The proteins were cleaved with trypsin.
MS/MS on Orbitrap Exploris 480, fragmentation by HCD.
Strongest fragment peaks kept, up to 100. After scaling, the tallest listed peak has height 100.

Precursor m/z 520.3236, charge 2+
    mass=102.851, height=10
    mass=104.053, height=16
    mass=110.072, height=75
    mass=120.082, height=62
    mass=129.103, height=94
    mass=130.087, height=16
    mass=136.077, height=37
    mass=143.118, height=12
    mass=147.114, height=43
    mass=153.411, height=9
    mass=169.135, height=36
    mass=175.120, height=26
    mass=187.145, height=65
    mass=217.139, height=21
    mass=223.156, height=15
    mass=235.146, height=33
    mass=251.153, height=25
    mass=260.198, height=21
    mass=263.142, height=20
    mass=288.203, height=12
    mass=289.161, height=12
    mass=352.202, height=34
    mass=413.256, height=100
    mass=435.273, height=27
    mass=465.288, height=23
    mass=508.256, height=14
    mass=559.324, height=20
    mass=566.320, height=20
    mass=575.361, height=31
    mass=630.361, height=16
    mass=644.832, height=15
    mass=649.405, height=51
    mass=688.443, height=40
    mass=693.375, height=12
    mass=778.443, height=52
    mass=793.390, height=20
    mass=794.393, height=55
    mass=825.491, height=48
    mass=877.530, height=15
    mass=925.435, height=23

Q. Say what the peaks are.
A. 104.053 immonium M, 110.072 immonium H, 129.103 y1-H2O, 130.087 y1-NH3, 147.114 y1, 187.145 a2, 223.156 LH-CO internal, 251.153 LH internal, 260.198 y2, 352.202 b3, 413.256 y7++, 435.273 HLLA internal, 465.288 b4, 575.361 y5, 649.405 b6, 688.443 y6, 825.491 y7

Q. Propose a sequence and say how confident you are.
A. TLHLLAMLK (0.99)

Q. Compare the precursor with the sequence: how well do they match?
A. Taking 520.3203 as the calculated m/z, the error equals +6.4 ppm.